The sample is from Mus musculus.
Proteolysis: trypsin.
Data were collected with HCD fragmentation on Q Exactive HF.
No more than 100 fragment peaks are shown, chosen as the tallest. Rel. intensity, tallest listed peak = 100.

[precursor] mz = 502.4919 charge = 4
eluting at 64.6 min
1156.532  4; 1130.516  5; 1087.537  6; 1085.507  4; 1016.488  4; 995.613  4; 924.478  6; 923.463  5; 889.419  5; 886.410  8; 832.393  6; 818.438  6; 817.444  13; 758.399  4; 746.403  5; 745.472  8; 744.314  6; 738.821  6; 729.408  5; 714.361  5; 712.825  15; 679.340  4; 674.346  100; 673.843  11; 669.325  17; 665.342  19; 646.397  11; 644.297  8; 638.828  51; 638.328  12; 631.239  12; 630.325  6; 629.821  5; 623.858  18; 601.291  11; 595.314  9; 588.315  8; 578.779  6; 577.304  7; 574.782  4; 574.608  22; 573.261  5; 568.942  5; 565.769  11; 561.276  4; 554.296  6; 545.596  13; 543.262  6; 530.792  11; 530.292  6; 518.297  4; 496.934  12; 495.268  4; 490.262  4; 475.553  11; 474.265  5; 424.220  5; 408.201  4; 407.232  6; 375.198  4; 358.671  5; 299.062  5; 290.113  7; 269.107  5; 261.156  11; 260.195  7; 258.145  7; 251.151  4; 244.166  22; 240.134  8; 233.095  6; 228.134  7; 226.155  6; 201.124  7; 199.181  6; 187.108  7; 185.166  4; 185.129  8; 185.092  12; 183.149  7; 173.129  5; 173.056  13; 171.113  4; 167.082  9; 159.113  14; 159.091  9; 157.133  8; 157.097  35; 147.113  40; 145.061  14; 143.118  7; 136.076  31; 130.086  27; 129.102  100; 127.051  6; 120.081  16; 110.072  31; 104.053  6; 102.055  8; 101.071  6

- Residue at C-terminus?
  Lysine (K)

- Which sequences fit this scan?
  N[Deamidated]GLSPLHMAAQGDHVECVK
Conf.: very high, 98%

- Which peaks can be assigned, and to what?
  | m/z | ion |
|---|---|
| 147.113 | y(1) |
| 577.304 | y(5) |
| 714.361 | y(6) |
| 886.410 | y(8) |
| 1085.507 | y(10) |
| 543.262 | y(10)²⁺ |
| 578.779 | y(11)²⁺ |
| 644.297 | y(12)²⁺ |
| 712.825 | y(13)²⁺ |
| 475.553 | y(13)³⁺ |
| 545.596 | y(15)³⁺ |
| 574.608 | y(16)³⁺ |
| 173.056 | b(2) |
| 561.276 | b(11)²⁺ |
| 129.102 | y(1)-H2O |
| 130.086 | y(1)-NH3 |
| 145.061 | a(2) |
| 258.145 | a(3) |
| 101.071 | Imm-Q |
| 102.055 | Imm-E |
| 104.053 | Imm-M |
| 110.072 | Imm-H |

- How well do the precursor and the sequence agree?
  The m/z should be 502.4910 in theory, so the error is +1.7 ppm.

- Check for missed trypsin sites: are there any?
  No.

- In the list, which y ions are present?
  y1, y5, y6, y8, y10, y11, y12, y13, y15 and y16.

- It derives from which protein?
  Ankyrin-2 (Ank2, Q8C8R3), residues 331 to 349.